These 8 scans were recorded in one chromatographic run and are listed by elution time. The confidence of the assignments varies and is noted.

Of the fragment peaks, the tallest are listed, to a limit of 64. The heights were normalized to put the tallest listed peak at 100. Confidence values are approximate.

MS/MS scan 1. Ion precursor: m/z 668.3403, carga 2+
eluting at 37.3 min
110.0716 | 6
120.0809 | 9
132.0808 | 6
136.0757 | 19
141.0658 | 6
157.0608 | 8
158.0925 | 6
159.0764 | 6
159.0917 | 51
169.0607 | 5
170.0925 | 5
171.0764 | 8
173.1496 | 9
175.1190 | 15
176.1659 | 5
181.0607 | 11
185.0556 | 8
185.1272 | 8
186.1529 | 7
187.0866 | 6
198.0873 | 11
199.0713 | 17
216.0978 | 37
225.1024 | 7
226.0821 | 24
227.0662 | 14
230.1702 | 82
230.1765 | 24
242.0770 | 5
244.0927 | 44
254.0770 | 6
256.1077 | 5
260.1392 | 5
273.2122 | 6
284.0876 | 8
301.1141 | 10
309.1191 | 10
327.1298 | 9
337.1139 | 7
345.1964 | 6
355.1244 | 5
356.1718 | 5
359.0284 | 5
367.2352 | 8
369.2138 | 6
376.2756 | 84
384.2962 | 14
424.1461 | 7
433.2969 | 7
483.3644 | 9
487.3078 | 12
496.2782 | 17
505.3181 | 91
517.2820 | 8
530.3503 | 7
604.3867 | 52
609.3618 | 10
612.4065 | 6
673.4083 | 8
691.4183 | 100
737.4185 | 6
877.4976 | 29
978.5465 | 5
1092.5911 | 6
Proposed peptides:
#1 NEGGTWSVEK(tmt): 99%
Elemental formula: C55[13C]4H91N14[15N]O20 | Precursor mass error: -0.7 ppm | Explained intensity: 64% | Taxon: Homo sapiens | Neutral mass: 1334.666 Da | Order not shown by the fragments: N1-E2
Fragment assignments: {"y_1": 376.2756, "y_2": 505.3181, "y_3": 604.3867, "y_4": 691.4183, "y_5": 877.4976, "y_6": 978.5465, "y_8": 1092.5911, "b_2": 244.0927, "b_3": 301.1141, "y_2-H2O": 487.3078, "y_4-H2O": 673.4083, "b_2-H2O": 226.0821, "b_2-NH3": 227.0662, "b_3-NH3": 284.0876, "a_2": 216.0978, "GT-H2O internal": 141.0658, "GT internal": 159.0764, "imm W": 159.0917, "whole tag": 230.1702}

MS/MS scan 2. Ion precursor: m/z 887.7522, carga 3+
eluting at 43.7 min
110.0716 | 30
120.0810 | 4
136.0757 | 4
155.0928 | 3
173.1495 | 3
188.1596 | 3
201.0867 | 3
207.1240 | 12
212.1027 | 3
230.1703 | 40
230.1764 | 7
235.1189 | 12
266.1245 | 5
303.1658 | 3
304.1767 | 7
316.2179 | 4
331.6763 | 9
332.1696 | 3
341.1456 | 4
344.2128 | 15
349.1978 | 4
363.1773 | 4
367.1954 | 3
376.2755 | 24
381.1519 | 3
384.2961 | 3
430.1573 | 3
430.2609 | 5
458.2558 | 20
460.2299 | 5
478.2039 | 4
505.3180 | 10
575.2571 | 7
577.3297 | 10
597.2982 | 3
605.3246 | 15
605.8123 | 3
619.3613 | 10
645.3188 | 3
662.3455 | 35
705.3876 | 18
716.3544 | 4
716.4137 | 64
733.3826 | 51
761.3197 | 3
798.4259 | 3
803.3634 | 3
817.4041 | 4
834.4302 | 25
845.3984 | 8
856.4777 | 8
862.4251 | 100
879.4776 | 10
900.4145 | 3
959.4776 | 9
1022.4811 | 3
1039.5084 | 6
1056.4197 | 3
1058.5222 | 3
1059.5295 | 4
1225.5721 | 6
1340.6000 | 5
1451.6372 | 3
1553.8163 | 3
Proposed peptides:
#1 (tmt)-NNFGAEPPHQN(deam)GEC(cam)YPNEK(tmt): 99%
Elemental formula: C109[13C]8H171N29[15N]2O38S | Precursor mass error: +0.6 ppm | Explained intensity: 88% | Taxon: Homo sapiens | Neutral mass: 2660.235 Da | Order not shown by the fragments: G12-E13
Fragment assignments: {"y_1": 376.2755, "y_2": 505.3180, "y_3": 619.3613, "y_4": 716.4137, "y_5": 879.4776, "y_6": 1039.5084, "y_8": 1225.5721, "y_9": 1340.6000, "y_11++": 803.3634, "y_13++": 900.4145, "b_1": 344.2128, "b_2": 458.2558, "b_3": 605.3246, "b_4": 662.3455, "b_5": 733.3826, "b_6": 862.4251, "b_7": 959.4776, "b_9++": 597.2982, "y_6-NH3": 1022.4811, "y_10-NH3": 1451.6372, "b_4-NH3": 645.3188, "b_5-NH3": 716.3544, "b_6-NH3": 845.3984, "a_1": 316.2179, "a_2": 430.2609, "a_3": 577.3297, "a_5": 705.3876, "a_6": 834.4302, "AE internal": 201.0867, "PH-CO internal": 207.1240, "PN internal": 212.1027, "PH internal": 235.1189, "HQ internal": 266.1245, "PPH internal": 332.1696, "PNE internal": 341.1456, "PHQ internal": 363.1773, "HQN(deam) internal": 381.1519, "QN(deam)GE internal": 430.1573, "PPHQ internal": 460.2299, "PHQN(deam) internal": 478.2039, "PPHQN(deam) internal": 575.2571, "imm H": 110.0716, "imm F": 120.0810, "imm Y": 136.0757, "whole tag": 230.1703}

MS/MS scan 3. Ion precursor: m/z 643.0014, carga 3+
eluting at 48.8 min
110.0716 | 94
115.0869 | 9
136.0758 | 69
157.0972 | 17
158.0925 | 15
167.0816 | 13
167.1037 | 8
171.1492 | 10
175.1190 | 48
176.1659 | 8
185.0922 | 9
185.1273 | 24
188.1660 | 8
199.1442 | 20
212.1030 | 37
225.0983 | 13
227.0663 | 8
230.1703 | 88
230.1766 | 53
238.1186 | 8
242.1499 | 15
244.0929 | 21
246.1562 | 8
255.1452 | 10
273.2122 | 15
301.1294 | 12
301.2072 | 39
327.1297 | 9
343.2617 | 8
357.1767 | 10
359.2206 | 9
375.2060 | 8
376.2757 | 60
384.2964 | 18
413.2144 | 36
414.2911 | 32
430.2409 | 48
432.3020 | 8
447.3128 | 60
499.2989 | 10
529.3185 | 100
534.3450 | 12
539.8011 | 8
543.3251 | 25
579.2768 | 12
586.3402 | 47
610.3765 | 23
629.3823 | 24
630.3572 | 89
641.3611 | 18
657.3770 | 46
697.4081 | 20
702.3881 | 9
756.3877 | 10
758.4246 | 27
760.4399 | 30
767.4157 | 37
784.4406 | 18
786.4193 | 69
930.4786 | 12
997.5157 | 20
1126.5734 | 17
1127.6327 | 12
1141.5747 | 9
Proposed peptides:
#1 (tmt)-ALN(deam)GAEPNYHSLPSAR: 99%
Elemental formula: C81[13C]4H132N23[15N]O27 | Precursor mass error: +1.3 ppm | Explained intensity: 67% | Taxon: Homo sapiens | Neutral mass: 1925.982 Da | Order not shown by the fragments: P7-N8, P13-S14
Fragment assignments: {"y_1": 175.1190, "y_2": 246.1562, "y_4": 430.2409, "y_5": 543.3251, "y_6": 630.3572, "y_7": 767.4157, "y_8": 930.4786, "y_10": 1141.5747, "b_1": 301.2072, "b_2": 414.2911, "b_3": 529.3185, "b_4": 586.3402, "b_5": 657.3770, "b_6": 786.4193, "b_8": 997.5157, "y_1-NH3": 158.0925, "y_4-NH3": 413.2144, "y_7-H2O++": 375.2060, "a_1": 273.2122, "a_5": 629.3823, "a_6": 758.4246, "PS-CO internal": 157.0972, "PS-H2O internal": 167.0816, "PS internal": 185.0922, "PN internal": 212.1030, "HS internal": 225.0983, "N(deam)GA internal": 244.0929, "YH internal": 301.1294, "LN(deam)GA internal": 357.1767, "imm H": 110.0716, "imm Y": 136.0758, "whole tag": 230.1703}

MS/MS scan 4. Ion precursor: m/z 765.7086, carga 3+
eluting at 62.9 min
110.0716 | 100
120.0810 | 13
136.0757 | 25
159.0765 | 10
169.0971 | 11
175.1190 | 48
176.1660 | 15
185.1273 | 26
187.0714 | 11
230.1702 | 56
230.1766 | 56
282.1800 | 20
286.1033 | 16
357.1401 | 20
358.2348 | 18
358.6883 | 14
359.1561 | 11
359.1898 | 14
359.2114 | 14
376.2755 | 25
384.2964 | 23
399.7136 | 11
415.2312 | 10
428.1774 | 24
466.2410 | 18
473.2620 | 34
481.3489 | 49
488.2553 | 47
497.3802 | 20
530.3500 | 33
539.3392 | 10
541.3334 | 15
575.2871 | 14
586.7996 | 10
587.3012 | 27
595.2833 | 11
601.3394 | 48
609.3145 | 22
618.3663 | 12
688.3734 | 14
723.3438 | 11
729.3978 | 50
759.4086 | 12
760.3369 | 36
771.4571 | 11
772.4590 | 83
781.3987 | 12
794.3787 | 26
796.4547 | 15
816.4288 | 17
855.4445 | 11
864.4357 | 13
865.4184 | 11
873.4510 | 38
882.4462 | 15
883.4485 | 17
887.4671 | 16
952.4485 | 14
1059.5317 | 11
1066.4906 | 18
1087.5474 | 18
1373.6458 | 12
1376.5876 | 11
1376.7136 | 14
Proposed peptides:
#1 (tmt)-EELQSGVDAANSAAQQ(deam)YQR: 90%
#2 (tmt)-EELQSGVDAANSAAQQYQ(deam)R: 5%
Too few site-determining ions to place the modification firmly.
Elemental formula: C92[13C]4H152N27[15N]O37 | Precursor mass error: +2.7 ppm | Explained intensity: 34% | Taxon: Homo sapiens | Neutral mass: 2294.104 Da | Order not shown by the fragments: V7-D8, Y17-Q18
Fragment assignments under the best match: {"y_1": 175.1190, "y_3": 466.2410, "y_4": 595.2833, "y_5": 723.3438, "y_6": 794.3787, "y_7": 865.4184, "y_8": 952.4485, "y_9": 1066.4906, "b_1": 359.2114, "b_2": 488.2553, "b_3": 601.3394, "b_4": 729.3978, "b_5": 816.4288, "b_6": 873.4510, "b_8": 1087.5474, "b_6-H2O": 855.4445, "SGVD internal": 359.1561, "imm Y": 136.0757, "whole tag": 230.1702}

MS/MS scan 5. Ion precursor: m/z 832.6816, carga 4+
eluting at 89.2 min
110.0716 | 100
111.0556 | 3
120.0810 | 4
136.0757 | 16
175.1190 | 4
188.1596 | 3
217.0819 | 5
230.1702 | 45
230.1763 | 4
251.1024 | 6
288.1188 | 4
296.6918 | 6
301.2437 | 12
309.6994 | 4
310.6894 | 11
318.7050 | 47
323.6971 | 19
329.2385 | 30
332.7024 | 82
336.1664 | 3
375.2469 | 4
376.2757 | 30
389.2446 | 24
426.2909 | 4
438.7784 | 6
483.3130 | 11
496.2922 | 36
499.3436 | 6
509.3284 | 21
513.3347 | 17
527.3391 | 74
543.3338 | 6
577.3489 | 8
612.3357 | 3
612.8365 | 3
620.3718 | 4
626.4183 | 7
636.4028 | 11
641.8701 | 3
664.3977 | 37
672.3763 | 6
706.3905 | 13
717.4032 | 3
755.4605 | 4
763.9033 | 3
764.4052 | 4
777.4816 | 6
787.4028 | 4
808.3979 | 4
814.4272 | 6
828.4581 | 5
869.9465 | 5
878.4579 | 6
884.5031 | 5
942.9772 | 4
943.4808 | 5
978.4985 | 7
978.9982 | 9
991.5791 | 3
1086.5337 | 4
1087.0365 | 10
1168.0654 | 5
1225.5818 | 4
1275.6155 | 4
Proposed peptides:
#1 (tmt)-VPTHIVDYSEAEQTDEELREEIHK(tmt) with an M+2 precursor: 99%
Elemental formula: C139[13C]8H231N35[15N]2O50 | Explained intensity: 84% | Taxon: Homo sapiens | Neutral mass: 3326.697 Da (M+2 peak) | Order not shown by the fragments: S9-E10, L18-R19
Fragment assignments: {"y_1": 376.2757, "y_2": 513.3347, "y_3": 626.4183, "y_4": 755.4605, "y_5": 884.5031, "y_7++": 577.3489, "y_8++": 641.8701, "y_9++": 706.3905, "y_10++": 763.9033, "y_11++": 814.4272, "y_12++": 878.4579, "y_13++": 942.9772, "y_14++": 978.4985, "y_16++": 1086.5337, "y_17++": 1168.0654, "y_18++": 1225.5818, "b_1": 329.2385, "b_2": 426.2909, "b_3": 527.3391, "b_4": 664.3977, "b_4++": 332.7024, "b_5": 777.4816, "b_5++": 389.2446, "b_6++": 438.7784, "b_7": 991.5791, "b_7++": 496.2922, "y_12-NH3++": 869.9465, "b_3-H2O": 509.3284, "b_4-H2O++": 323.6971, "b_9-H2O++": 612.3357, "a_1": 301.2437, "a_3": 499.3436, "a_4": 636.4028, "SE internal": 217.0819, "YS internal": 251.1024, "SEA internal": 288.1188, "PTH internal": 336.1664, "imm H": 110.0716, "imm Y": 136.0757, "whole tag": 230.1702, "b_9-H2O++ 13C": 612.8365, "y_10++ 13C": 764.4052, "y_13++ 13C": 943.4808, "y_14++ 13C": 978.9982, "y_16++ 13C": 1087.0365}

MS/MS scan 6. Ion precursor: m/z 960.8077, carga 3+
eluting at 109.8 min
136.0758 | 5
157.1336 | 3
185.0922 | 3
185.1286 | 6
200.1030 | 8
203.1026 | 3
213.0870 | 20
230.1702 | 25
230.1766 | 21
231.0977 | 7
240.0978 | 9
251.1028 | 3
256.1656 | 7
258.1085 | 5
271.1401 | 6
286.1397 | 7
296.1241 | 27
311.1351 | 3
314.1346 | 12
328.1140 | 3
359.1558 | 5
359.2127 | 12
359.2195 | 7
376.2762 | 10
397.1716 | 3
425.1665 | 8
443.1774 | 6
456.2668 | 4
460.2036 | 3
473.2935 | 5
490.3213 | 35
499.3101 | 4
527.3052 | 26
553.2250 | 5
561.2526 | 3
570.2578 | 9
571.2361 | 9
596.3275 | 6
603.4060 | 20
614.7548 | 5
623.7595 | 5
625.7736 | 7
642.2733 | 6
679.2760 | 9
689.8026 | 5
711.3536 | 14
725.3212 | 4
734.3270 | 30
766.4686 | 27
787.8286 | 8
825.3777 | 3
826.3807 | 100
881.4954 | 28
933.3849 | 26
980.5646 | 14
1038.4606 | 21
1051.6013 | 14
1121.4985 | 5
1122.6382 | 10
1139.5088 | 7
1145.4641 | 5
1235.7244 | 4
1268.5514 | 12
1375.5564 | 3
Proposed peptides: no confident match
Neutral mass: 2879.401 Da

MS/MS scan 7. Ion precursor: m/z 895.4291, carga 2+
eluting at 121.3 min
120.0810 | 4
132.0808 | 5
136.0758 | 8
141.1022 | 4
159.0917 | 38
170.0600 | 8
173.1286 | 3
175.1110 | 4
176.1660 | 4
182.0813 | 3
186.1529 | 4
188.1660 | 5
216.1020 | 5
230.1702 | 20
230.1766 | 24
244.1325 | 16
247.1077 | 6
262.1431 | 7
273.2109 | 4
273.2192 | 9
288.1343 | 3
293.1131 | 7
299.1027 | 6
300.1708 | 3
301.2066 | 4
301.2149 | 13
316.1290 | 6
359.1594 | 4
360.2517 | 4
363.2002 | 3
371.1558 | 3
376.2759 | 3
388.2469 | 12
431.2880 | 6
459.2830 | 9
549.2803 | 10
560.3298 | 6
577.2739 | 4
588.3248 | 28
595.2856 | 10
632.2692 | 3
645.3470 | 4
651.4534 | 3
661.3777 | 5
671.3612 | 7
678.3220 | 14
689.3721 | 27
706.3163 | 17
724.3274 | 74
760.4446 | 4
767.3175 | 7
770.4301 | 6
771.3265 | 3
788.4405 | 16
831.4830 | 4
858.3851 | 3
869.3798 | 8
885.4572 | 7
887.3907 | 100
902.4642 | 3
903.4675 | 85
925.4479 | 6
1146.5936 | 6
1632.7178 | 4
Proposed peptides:
#1 (tmt)-ASAETVDPASLWEY with a sodium ion in place of a proton (+21.982 Da); the site is not settled: 90%
Taxon: Homo sapiens | Neutral mass: 1788.844 Da
Fragment assignments: {"y_1": 182.0813, "y_4": 632.2692, "y_7": 887.3907, "b_1": 301.2066, "b_2": 388.2469, "b_3": 459.2830, "b_4": 588.3248, "b_5": 689.3721, "b_6": 788.4405, "b_7": 903.4675, "y_7-H2O": 869.3798, "b_5-H2O": 671.3612, "b_6-H2O": 770.4301, "b_7-H2O": 885.4572, "a_1": 273.2109, "a_2": 360.2517, "a_3": 431.2880, "a_4": 560.3298, "a_5": 661.3777, "a_6": 760.4446, "LW internal": 300.1708, "DPAS internal": 371.1558, "imm Y": 136.0758, "imm W": 159.0917, "whole tag": 230.1702}

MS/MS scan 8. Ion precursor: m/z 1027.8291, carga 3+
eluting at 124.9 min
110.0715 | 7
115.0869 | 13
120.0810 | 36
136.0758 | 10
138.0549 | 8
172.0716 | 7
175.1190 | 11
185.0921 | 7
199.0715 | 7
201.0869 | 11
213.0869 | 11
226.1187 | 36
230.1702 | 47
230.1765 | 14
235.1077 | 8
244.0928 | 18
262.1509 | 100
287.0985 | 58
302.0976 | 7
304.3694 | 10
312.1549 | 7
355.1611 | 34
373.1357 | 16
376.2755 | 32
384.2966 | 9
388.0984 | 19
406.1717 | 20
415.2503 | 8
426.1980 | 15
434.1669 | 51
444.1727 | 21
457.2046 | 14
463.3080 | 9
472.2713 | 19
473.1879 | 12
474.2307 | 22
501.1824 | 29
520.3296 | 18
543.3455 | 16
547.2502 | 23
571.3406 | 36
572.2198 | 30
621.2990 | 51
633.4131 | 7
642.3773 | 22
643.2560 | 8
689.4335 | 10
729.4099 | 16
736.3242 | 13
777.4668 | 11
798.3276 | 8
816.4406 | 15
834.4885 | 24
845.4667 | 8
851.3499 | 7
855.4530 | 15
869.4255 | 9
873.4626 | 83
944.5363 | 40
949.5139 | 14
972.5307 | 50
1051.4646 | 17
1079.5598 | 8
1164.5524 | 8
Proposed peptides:
#1 (tmt)-ANGVASSGVPQEAENEFLSLDDFPDSR with an M+1 precursor: 98%
Elemental formula: C129[13C]4H203N34[15N]O49 | Explained intensity: 62% | Taxon: Homo sapiens | Neutral mass: 3080.465 Da (M+1 peak) | Order not shown by the fragments: A1-N2, P10-F17, S19-L20, P24-D25
Fragment assignments: {"y_1": 175.1190, "y_2": 262.1509, "y_4": 474.2307, "y_5": 621.2990, "y_6": 736.3242, "y_7": 851.3499, "y_9": 1051.4646, "y_10": 1164.5524, "b_2": 415.2503, "b_3": 472.2713, "b_4": 571.3406, "b_5": 642.3773, "b_6": 729.4099, "b_7": 816.4406, "b_8": 873.4626, "b_9": 972.5307, "y_4-NH3": 457.2046, "b_8-H2O": 855.4530, "a_4": 543.3455, "a_8": 845.4667, "a_9": 944.5363, "NG internal": 172.0716, "PD-CO internal": 185.0921, "EA internal": 201.0869, "PD internal": 213.0869, "PQ internal": 226.1187, "EN internal": 244.0928, "PQE internal": 355.1611, "ENE internal": 373.1357, "PQEA internal": 426.1980, "EAEN internal": 444.1727, "imm F": 120.0810, "whole tag": 230.1702}

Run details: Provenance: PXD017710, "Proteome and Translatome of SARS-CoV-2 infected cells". The sample comes from Homo sapiens. Sample details: run type: fraction series; material: cells; fraction: 2. Cleaved with trypsin. Acquired on Q Exactive HF with HCD.